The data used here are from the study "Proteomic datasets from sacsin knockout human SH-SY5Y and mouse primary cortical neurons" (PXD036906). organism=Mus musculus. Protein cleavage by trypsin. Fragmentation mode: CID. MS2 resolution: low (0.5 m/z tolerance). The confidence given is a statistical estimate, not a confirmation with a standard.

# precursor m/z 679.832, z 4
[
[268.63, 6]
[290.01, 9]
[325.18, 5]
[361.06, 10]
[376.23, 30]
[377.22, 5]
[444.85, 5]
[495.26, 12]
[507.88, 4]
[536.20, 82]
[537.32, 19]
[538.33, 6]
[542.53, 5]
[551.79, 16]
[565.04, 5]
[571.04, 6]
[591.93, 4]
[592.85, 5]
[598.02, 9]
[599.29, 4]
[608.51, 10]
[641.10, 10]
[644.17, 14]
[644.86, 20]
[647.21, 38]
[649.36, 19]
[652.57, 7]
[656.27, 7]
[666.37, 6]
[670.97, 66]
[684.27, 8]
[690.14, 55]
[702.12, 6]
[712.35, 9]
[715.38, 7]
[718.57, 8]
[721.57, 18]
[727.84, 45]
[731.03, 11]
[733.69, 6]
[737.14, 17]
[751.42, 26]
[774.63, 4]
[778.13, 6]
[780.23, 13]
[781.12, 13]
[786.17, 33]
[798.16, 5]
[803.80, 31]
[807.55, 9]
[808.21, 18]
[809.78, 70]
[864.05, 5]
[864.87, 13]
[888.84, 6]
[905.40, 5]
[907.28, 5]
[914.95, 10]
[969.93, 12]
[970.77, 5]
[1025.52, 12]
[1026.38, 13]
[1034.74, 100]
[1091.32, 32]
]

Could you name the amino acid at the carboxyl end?
K (lysine).

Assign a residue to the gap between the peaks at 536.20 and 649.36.
Gap of 113.16 observed, consistent with residue mass 113.08 for leucine or isoleucine (L/I).

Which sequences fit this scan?
C(+57.02)EAFGWHTIIVDGHSVEELC(+57.02)K(+229.16) (99%)

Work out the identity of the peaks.
* 268.63 = y2^2
* 290.01 = b2
* 325.18 = y3^2
* 361.06 = b3
* 376.23 = y1
* 377.22 = y1 M+1
* 444.85 = b7^2
* 536.20 = y2
* 537.32 = y2 M+1
* 551.79 = b9^2
* 565.04 = b5
* 599.29 = b10-H2O^2
* 608.51 = b10^2
* 647.21 = b17^3
* 649.36 = y3
* 690.14 = b18^3
* 702.12 = y10^2
* 715.38 = b12^2
* 727.84 = b19^3
* 737.14 = y17^3
* 751.42 = y11^2 or b6
* 781.12 = b20^3
* 786.17 = y18^3
* 808.21 = y12^2
* 809.78 = y19^3
* 864.87 = y13^2
* 905.40 = b16^2
* 907.28 = y5
* 914.95 = y14^2
* 969.93 = b17^2
* 1025.52 = b18-H2O^2
* 1034.74 = b18^2
* 1091.32 = b19^2